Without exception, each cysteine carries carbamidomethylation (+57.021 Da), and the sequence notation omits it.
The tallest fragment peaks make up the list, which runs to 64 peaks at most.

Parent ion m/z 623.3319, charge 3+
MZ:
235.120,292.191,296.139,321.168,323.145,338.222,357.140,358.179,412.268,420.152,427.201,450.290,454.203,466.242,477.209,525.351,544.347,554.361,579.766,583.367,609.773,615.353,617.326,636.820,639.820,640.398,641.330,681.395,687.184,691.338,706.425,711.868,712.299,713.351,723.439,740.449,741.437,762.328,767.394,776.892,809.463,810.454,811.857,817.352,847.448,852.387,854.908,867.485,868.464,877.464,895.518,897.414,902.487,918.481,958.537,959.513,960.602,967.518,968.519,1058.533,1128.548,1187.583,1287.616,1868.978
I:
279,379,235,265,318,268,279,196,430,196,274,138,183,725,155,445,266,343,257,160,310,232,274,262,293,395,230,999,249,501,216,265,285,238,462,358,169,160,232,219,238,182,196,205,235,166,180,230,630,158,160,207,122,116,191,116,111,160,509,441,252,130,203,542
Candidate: RALALGGTCTGEHGIGLGK [secure]
Modified residues: only the fixed ones; Molecular formula: C78H134N26O25S; Precursor mass error: +0.2 ppm; Matched intensity: 31%; Backbone bonds with an ion: 9 of 18; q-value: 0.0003; Residues the ladder does not order: R1-A4, G6-T8, I15-K19
Identified fragments:
ion	m/z
y6+	544.347
y7+	681.395
y8+	810.454
y9+	867.485
y10+	968.519
y11+	1128.548
b4+	412.268
b5+	525.351
b8+	740.449
b11+	1058.533
b12+	1187.583
b14++	691.338
y18-H2O++	847.448
b16-H2O++	767.394
parent-H2O+++	617.326

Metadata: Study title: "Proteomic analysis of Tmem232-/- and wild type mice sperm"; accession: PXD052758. Source species: Mus musculus. Experimental condition: material: sperm from caudal epididymis; time: 8 weeks old; multiplexed genotypes: Tmem232 knockout and wild type. Enzyme used for proteolysis: trypsin. Run on timsTOF Pro. Fragments with a clear isotope pattern were recalculated as singly charged ions.